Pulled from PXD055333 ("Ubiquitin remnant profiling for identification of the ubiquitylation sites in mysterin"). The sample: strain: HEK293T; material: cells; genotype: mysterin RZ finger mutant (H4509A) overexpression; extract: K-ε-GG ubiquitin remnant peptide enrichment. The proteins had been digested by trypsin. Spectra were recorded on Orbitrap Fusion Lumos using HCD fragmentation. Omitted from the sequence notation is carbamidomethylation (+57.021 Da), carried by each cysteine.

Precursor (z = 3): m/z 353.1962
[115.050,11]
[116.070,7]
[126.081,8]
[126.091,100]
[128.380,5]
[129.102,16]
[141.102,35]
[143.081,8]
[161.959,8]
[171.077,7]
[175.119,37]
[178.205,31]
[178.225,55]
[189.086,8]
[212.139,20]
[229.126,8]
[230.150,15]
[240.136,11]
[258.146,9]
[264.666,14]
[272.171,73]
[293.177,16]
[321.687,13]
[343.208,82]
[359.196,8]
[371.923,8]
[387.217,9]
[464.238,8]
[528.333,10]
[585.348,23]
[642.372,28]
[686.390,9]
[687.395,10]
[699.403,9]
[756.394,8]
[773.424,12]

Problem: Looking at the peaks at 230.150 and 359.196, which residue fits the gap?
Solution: Peak-to-peak difference 129.046; matches glutamate (E), residue mass 129.043.

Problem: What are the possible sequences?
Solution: TKEGKGPNAR
ID confidence: 95%

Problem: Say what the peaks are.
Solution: 175.119 -> y1; 212.139 -> b2-H2O; 229.126 -> y4^2; 230.150 -> b2; 321.687 -> y6^2; 359.196 -> b3; 642.372 -> y6; 699.403 -> y7

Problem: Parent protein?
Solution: Chromodomain-helicase-DNA-binding protein 4 (CHD4, Q14839), residues 262 to 271.

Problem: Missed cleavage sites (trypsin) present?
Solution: Total missed: 2 (after K2 and K5).